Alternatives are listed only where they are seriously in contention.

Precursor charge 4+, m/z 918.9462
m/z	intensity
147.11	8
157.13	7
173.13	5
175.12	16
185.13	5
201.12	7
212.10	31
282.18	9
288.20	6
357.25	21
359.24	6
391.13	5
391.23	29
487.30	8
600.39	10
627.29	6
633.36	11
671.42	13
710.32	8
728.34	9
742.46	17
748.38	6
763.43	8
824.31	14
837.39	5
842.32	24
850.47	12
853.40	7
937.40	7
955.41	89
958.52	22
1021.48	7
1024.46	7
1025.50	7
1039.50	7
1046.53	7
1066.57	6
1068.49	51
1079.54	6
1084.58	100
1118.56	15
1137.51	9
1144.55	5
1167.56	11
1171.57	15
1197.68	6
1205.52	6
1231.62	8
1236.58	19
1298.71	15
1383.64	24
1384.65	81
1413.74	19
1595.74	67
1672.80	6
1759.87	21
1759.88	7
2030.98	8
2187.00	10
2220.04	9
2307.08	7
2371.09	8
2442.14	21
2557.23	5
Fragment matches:
147.11,y_1
357.25,y_3
763.43,y_7
850.47,y_8
1084.58,y_10
1197.68,y_11
1298.71,y_12
1413.74,y_13
1759.87,y_16
2030.98,y_19
842.32,b_8
955.41,b_9
1068.49,b_10
1167.56,b_11
1066.57,y_10-H2O
824.31,b_8-H2O
937.40,b_9-H2O
1236.58,b_12-H2O
157.13,internal AL-CO
173.13,internal SL-CO
185.13,internal AL
201.12,internal SL
391.13,internal SGMD
627.29,internal PHSSAF
Best hit: SQHTDDSALLVSLSGMDGVSC(cam)VDTLPHSSAFTPLK
Probability: 90%
Mods: carbamidomethylation on C21
Calculated mass: 3671.7447 Da
Error: +3.0 ppm
Share of listed intensity explained: 46%
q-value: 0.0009
From protein: DISP complex protein LRCH3 isoform X8 (Lrch3, A0A8C2MAN6)
Location: 535-569
Organism: Cricetulus griseus
Observed mass: 3671.756 Da
Order taken from the database: S1-A8, S12-M16, D17-V19, S20-V22, P26-H27, S29-T32, P33-L34

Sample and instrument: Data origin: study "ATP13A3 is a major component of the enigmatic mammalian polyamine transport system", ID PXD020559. Organism(s): Cricetulus griseus. Sample details: strain: CHO cells; material: cells; extract: membrane fraction. Digest: trypsin. Data were collected on Q Exactive HF. Fragment peaks have been charge-reduced to 1+ wherever their charge could be determined.